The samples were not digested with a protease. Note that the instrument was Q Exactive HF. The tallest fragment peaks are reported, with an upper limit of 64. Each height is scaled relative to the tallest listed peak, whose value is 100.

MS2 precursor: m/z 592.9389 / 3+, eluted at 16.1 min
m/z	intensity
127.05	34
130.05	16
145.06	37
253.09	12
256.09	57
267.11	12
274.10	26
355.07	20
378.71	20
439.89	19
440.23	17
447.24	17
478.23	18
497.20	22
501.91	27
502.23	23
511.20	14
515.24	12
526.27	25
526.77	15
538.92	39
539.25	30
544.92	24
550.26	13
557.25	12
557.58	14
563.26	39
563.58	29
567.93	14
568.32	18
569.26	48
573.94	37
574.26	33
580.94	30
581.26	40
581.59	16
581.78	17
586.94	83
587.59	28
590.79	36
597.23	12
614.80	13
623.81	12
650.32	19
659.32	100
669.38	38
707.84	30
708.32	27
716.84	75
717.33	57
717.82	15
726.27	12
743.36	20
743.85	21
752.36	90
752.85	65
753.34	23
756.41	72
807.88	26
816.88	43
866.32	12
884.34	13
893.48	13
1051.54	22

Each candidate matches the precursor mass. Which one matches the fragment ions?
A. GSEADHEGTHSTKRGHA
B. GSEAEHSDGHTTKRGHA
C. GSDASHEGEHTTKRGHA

Chosen: A (GSEADHEGTHSTKRGHA). Per candidate, the matched b and y ions number 17 for A, 8 for B and 5 for C.

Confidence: very strong
Fragment ions:
127.05 b2-H2O
145.06 b2
253.09 internal-DH
256.09 b3-H2O
267.11 internal-HE
274.10 b3
378.71 y7++
447.24 y8++
501.91 y14+++
502.23 y14+++ isotope
511.20 b10++
526.27 y10++
526.77 y10++ isotope
544.92 y15+++
573.94 y16+++
574.26 y16+++ isotope
581.78 y11-H2O++
586.94 p-H2O+++
590.79 y11++
597.23 b6
650.32 y12-H2O++
659.32 y12++
669.38 y6
707.84 y13-H2O++
708.32 y13-NH3++
716.84 y13++
717.33 y13++ isotope
726.27 b7
743.36 y14-H2O++
743.85 y14-NH3++
752.36 y14++
752.85 y14++ isotope
753.34 y14++ 2nd isotope
756.41 y7
807.88 y15-H2O++
816.88 y15++
866.32 b9-H2O
884.34 b9
1051.54 y10